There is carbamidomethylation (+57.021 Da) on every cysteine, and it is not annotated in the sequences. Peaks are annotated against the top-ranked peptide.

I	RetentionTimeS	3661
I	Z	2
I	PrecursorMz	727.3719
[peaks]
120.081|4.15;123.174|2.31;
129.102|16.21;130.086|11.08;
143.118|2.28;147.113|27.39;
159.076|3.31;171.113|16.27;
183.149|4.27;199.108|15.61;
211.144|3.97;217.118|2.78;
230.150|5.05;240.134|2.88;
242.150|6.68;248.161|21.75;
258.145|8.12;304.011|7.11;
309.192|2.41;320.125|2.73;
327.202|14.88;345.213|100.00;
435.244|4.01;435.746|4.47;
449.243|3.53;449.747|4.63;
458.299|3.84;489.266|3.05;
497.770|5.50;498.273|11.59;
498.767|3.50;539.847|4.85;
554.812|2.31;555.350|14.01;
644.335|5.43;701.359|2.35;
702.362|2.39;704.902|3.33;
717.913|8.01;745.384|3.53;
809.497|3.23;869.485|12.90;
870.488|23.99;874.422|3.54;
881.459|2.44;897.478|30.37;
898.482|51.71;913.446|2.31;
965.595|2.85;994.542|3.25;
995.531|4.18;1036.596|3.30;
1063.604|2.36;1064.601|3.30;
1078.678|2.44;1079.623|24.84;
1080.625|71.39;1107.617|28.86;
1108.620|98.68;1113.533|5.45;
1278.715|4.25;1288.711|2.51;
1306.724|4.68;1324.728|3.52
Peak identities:
  147.11 y1
  913.45 y8
  1113.53 y10
  171.11 b2
  242.15 b3
  129.10 y1-18
  130.09 y1-17
  143.12 a2
  120.08 imm F
Call: VAAVAESMKEFSGK 90%
Modified residues: none
Error: +0.7 ppm
Matched intensity: 12%
Bonds covered: 5 of 13
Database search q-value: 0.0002
Protein: Dihydroxy-acid dehydratase (ilvD, A0AAI8QGD6)
Protein's organism: Helicobacter cinaedi
Precursor neutral mass: 1452.729 Da
Apparently also in the isolation window: TGSEIRGPVPLPTK, charge 2, m/z 726.42; its peaks: b2 159.08, y2 248.16, y3 345.21, y4 458.30, y5 555.35, b6 644.34, b7 701.36, b9 897.48, b11 1107.62

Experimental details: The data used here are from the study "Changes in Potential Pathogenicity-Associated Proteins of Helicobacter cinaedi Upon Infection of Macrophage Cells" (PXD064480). Biological source: Helicobacter cinaedi CCUG 18818 = ATCC BAA-847. Conditions of this sample: strain: ATCC BAA-847. The proteins had been digested by trypsin. Acquisition was done on Q Exactive HF.